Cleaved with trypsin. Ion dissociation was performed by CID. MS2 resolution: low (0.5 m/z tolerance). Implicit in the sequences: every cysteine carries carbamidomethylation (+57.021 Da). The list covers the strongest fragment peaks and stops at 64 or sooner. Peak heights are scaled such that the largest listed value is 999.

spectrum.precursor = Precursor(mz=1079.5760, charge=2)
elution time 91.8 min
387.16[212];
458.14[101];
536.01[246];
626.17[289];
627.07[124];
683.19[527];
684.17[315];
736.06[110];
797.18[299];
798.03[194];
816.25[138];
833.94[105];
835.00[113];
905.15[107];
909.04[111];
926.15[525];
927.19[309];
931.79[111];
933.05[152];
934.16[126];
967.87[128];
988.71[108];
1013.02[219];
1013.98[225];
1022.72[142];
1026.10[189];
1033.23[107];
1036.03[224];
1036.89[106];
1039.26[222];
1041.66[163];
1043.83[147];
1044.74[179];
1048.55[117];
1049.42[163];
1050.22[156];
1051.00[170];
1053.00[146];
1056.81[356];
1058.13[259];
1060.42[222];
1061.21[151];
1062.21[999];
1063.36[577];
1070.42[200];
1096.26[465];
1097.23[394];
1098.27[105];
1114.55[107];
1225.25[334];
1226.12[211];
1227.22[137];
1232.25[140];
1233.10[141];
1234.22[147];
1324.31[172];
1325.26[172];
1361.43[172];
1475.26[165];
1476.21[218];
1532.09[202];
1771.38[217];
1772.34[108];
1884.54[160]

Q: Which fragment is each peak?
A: 387.16 y3 | 458.14 y4 | 626.17 y6 | 627.07 y6 isotope | 683.19 y7 | 797.18 y8 | 798.03 y8 isotope | 816.25 b7-H2O | 833.94 b7 | 905.15 a8 | 926.15 y9 | 927.19 y9 isotope | 933.05 b8 | 1022.72 y19++ | 1039.26 y10 | 1062.21 b9 | 1063.36 b9 isotope | 1070.42 prec-H2O++ | 1096.26 y11 | 1097.23 y11 isotope | 1225.25 y12 | 1226.12 y12 isotope | 1232.25 b11 | 1324.31 y13 | 1325.26 y13 isotope | 1361.43 b12 | 1475.26 b13 | 1884.54 b18

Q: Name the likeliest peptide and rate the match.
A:
1. ITYVEDIVEGLENGPAALVR: high, 99%

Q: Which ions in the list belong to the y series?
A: y3, y4, y6, y7, y8, y9, y10, y11, y12, y13 and y19.

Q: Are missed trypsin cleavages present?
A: Missed sites: 0.

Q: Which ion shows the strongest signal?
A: The signal at m/z 1062.21 corresponds to b9, namely the first 9 residues (ITYVEDIVE), charge 1+.